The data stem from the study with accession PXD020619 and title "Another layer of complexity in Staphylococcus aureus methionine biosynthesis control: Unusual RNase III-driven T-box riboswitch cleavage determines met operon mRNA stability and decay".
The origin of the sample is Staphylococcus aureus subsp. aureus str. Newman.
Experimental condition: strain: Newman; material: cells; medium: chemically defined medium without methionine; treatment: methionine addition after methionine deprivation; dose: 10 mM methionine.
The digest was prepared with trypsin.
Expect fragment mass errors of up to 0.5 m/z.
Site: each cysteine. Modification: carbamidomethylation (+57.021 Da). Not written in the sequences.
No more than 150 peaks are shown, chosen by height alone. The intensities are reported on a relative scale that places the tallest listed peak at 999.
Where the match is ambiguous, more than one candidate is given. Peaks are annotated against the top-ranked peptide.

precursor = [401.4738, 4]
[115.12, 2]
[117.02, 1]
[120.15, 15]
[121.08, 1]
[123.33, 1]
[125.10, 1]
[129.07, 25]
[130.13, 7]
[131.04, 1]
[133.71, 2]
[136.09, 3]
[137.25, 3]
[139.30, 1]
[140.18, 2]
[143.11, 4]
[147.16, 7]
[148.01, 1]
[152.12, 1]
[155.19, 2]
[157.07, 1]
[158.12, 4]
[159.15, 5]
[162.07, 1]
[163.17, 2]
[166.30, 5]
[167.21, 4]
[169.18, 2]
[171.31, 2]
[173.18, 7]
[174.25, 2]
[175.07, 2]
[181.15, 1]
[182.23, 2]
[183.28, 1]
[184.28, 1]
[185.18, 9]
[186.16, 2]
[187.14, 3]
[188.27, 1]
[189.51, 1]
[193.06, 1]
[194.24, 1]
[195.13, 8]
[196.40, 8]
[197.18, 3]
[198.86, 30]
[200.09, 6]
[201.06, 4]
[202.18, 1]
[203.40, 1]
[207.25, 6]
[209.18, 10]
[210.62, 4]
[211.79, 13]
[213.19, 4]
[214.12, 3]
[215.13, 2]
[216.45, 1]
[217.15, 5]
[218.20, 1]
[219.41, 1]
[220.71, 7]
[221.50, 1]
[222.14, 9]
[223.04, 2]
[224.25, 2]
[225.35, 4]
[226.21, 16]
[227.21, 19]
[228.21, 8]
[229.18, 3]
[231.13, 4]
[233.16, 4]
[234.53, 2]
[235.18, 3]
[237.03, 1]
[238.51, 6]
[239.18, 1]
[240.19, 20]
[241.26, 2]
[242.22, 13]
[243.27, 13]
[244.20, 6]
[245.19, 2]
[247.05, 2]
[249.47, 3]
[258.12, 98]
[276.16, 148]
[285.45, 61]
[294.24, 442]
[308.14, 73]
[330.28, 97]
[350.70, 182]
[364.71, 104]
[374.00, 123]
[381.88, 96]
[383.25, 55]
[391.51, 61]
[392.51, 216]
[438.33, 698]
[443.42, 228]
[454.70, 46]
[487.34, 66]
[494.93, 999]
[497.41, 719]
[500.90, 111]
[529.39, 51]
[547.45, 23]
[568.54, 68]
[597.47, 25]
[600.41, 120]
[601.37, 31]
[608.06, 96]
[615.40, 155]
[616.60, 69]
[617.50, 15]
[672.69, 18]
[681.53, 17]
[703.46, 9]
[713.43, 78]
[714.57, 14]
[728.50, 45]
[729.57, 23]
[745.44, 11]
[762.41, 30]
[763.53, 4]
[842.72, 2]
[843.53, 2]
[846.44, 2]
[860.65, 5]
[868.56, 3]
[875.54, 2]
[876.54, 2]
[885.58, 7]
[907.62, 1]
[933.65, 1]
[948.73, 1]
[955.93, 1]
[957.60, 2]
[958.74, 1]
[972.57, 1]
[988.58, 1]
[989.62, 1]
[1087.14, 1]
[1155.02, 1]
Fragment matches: y2 +EK (276.16), y6 (762.41), y6++ (381.88), y7++ +I (438.33), y8++ +I (494.93), y8+++ (330.28), y9++ +F (568.54), y11+++ +EP (454.70), y12+++ +K (497.41), b5 (615.40), b5++ (308.14), b6 +I (728.50), b6++ (364.71), b11+++ (443.42), y1-H2O (129.07), y2-H2O (258.12), y10-H2O++ (608.06), b5-H2O (597.47), b6 M+1 (729.57), y6 M+1 (763.53)
Suggested sequence: IKEPFIINEKDEK (confidence 0.99)
Modified residues: none; Molecular formula: C73H119N17O23; Precursor mass error: -0.2 ppm; Cleavages seen: 7 of 12; Species: Staphylococcus aureus; Observed mass: 1601.866 Da; Residues the ladder does not order: E3-P4, N8-D11, E12-K13